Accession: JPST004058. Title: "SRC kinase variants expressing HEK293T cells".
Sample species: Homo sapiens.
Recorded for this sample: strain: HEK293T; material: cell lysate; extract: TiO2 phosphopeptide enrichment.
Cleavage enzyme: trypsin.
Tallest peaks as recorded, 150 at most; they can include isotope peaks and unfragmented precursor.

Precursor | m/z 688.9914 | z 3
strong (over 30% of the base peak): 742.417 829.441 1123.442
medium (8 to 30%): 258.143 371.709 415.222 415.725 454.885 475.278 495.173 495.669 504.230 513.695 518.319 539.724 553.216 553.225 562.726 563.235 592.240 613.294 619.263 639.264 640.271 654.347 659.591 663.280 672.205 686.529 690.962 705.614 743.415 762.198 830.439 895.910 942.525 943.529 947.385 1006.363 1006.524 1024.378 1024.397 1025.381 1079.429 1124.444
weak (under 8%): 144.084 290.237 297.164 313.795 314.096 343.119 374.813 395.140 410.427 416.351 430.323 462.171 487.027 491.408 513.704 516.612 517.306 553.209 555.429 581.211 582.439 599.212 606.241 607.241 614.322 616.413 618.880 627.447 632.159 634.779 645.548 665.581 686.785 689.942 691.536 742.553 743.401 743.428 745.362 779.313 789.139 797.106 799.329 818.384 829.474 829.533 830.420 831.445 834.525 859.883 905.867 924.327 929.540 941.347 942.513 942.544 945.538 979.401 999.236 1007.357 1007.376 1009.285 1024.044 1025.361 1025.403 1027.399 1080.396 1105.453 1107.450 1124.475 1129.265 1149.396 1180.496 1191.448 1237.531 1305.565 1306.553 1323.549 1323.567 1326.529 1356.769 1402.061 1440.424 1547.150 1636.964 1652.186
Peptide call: RAS[Phospho]PNSDDTVLSPQELQK (almost certain)
Formula: C82H138N25O35P; Monoisotopic mass: 2063.9525 Da; Mass error: -0.1 ppm; Explained intensity: 41%; Protein match: Armadillo repeat-containing X-linked protein 3 (ARMCX3, Q9UH62); Position in protein: 108-125; Protein's organism: Homo sapiens; Measured neutral mass: 2063.952 Da; Residues the ladder does not order: R1-S3, P4-N5, S6-D8, P13-Q14, E15-L16, Q17-K18
Annotation: 517.31 (y4), 742.42 (y6), 371.71 (y6++), 829.44 (y7), 415.22 (y7++), 942.53 (y8), 395.14 (b3), 606.24 (b5), 462.17 (b8++), 1024.38 (b9), 1123.44 (b10), 1323.55 (b12), 895.91 (b16++), 258.14 (y2-NH3), 297.16 (b3-H3PO4), 1006.36 (b9-H2O), 1105.45 (b10-H2O), 553.22 (b10-H2O++), 1305.57 (b12-H2O), 1306.55 (b12-NH3), 613.29 (b12-H3PO4++), 743.42 (y6 13C), 943.53 (y8 13C), 1025.38 (b9 13C), 1124.44 (b10 13C)